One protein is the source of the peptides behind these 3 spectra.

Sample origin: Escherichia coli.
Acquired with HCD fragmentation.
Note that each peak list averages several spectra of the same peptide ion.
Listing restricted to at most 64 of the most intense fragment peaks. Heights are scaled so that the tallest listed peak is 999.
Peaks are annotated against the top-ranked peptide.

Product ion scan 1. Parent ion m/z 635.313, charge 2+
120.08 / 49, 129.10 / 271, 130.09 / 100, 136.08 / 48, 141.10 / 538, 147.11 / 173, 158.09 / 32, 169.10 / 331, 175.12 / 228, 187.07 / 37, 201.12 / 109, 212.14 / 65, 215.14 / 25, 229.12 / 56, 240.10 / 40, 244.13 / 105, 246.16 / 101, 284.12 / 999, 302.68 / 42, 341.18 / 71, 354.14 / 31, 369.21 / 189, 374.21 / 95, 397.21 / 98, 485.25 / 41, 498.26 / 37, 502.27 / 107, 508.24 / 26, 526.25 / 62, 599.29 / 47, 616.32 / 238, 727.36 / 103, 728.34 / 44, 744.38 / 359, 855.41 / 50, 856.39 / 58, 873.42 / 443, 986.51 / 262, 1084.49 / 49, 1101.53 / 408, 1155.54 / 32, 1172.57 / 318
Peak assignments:
y1 +R	175.12
y2 +A	246.16
y3 +Q	374.21
y4 +Q	502.27
y5 +N	616.32
y6 +Q	744.38
y7 +E	873.42
y8 +L	986.51
y9 +D	1101.53
y10 +A	1172.57
b2 +PA	169.10
b3 +D	284.12
b4 +L	397.21
b5 +E	526.25
y1-NH3	158.09
y4-NH3	485.25
y5-NH3	599.29
y6-NH3	727.36
y7-H2O	855.41
y7-NH3	856.39
y9-NH3	1084.49
y10-NH3	1155.54
b5-H2O	508.24
a2	141.10
a4	369.21
a5	498.26
internal AD	187.07
internal DL-CO	201.12
internal DL	229.12
Candidate: PADLEQNQQAR
Posterior probability: 99%

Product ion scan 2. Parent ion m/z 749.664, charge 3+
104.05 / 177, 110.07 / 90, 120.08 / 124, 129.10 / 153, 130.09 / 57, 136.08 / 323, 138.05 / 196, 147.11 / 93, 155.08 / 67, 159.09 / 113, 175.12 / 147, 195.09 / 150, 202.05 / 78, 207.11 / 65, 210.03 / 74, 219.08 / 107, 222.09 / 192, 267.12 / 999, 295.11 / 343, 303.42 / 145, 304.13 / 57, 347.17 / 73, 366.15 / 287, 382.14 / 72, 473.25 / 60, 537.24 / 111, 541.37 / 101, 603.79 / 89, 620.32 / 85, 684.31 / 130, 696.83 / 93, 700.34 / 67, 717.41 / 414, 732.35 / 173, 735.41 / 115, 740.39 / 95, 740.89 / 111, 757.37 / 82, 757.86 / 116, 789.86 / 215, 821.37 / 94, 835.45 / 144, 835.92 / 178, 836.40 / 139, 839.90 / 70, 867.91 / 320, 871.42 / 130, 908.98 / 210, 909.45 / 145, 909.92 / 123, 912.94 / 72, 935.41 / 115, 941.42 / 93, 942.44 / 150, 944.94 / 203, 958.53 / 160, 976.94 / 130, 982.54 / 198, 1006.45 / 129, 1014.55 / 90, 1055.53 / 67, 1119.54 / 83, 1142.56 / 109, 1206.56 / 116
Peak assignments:
y1 +R	175.12
y4 +SQM[+15.9949]	537.24
y5 +F	684.31
y6 +H	821.37
y7 +N	935.41
y8 +A	1006.45
y9 +L	1119.54
y10 +S	1206.56
y10++	603.79
y11++ +W	696.83
y12++ +A	732.35
y13++ +D	789.86
y15++ +GV	867.91
y16++ +M[+15.9949]	941.42
y17++ +A	976.94
b2 +MY	295.11
b3 +A	366.15
y4-CH4SO	473.25
y5-CH4SO	620.32
y6-CH4SO	757.37
y7-CH4SO	871.42
y8-CH4SO	942.44
y9-CH4SO	1055.53
y10-CH4SO	1142.56
y12-CH4SO++	700.34
y13-CH4SO++	757.86
y17-CH4SO++	944.94
a2	267.12
internal AM[+15.9949]	219.08
internal M[+15.9949]GV	304.13
internal YAM[+15.9949]	382.14
immonium M	104.05
immonium H	110.07
immonium F	120.08
immonium Y	136.08
immonium W	159.09
Candidate: MYAM[+15.9949]GVDAWSLANHFSQM[+15.9949]R
Posterior probability: 99%

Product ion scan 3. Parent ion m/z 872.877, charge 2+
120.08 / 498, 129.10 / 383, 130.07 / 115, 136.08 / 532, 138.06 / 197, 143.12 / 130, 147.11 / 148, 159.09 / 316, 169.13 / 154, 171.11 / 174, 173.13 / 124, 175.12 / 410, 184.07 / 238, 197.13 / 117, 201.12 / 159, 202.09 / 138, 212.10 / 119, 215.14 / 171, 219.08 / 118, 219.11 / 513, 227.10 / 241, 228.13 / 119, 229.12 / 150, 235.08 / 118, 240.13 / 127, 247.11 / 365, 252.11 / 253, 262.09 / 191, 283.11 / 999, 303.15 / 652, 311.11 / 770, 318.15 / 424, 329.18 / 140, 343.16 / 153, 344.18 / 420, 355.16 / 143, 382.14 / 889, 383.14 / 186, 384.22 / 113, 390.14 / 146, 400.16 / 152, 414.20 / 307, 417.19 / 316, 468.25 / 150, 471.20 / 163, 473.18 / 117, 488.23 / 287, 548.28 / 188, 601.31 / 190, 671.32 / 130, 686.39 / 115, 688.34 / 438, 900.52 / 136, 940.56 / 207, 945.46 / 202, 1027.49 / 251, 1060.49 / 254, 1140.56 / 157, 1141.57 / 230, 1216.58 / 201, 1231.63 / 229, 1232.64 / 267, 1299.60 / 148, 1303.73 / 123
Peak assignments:
y2 +HF	303.15
y3 +N	417.19
y4 +A	488.23
y5 +L	601.31
y6 +S	688.34
y8 +AW	945.46
y9 +D	1060.49
y11 +GV	1216.58
b2 +M[+15.9949]Y	311.11
b3 +A	382.14
y3-NH3	400.16
y4-NH3	471.20
y6-NH3	671.32
y12-CH4SO	1299.60
b2-CH4SO	247.11
b3-CH4SO	318.15
a2	283.11
internal SL-CO	173.13
internal SL	201.12
internal AM[+15.9949]	219.08
internal NH	252.11
internal GVDA	343.16
immonium F	120.08
immonium Y	136.08
immonium W	159.09
b3 13C	383.14
Candidate: M[+15.9949]YAM[+15.9949]GVDAWSLANHF
Posterior probability: 99%

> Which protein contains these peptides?
Penicillin-binding protein activator LpoA (lpoA, P45464).

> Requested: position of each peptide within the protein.
PADLEQNQQAR (127-137), MYAMGVDAWSLANHF (620-634), MYAMGVDAWSLANHFSQMR (620-638).

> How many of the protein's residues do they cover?
30 of its 678 residues (4%).